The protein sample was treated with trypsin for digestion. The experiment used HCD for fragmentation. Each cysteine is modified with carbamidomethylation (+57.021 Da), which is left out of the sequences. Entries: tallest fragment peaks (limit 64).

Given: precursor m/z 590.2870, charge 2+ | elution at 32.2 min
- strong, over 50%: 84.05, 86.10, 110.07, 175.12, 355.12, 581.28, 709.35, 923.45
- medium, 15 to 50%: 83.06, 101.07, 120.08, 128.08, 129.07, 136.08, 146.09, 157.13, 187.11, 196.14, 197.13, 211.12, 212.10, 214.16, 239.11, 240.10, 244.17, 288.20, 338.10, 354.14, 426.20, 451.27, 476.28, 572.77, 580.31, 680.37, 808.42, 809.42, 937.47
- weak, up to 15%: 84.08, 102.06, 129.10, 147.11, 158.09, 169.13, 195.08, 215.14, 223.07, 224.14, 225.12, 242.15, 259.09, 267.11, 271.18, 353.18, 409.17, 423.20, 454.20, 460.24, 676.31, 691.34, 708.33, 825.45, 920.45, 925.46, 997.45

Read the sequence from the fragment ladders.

For the precursor at m/z 590.2870 in charge state 2+, the neutral mass is 1178.559 Da.

y fragments, read from the C-terminus, starting with one water and one proton (19.018):
y1 175.12: +156.10 = R
y2 288.20: +113.08 = L/I
y3 451.27: +163.07 = Y
y4 580.31: +129.04 = E
y5 709.35: +129.04 = E
y6 808.42: +99.07 = V
y7 923.45: +115.03 = D
From the last y ion to the whole peptide (MH+): 256.12 = perhaps Q + Q

Sequence with mass gaps: [256.12]DVEEYLR. L = Leu or Ile.

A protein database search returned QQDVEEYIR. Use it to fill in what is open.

256.12: QQ, 256.117 by calculation
The peptide's calculated mass is 1178.557 Da.

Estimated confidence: 0.99
Annotation: [(84.05, "immonium E-H2O"), (86.10, "immonium L/I"), (101.07, "a1"), (102.06, "immonium E"), (136.08, "immonium Y"), (158.09, "y1-NH3"), (175.12, "y1"), (239.11, "b2-H2O"), (240.10, "b2-NH3"), (259.09, "int EE"), (271.18, "y2-NH3"), (288.20, "y2"), (354.14, "b3-H2O"), (355.12, "b3-NH3"), (451.27, "y3"), (454.20, "b4-NH3"), (580.31, "y4"), (581.28, "precursor-H2O 2+"), (691.34, "y5-H2O"), (709.35, "y5"), (808.42, "y6"), (923.45, "y7")]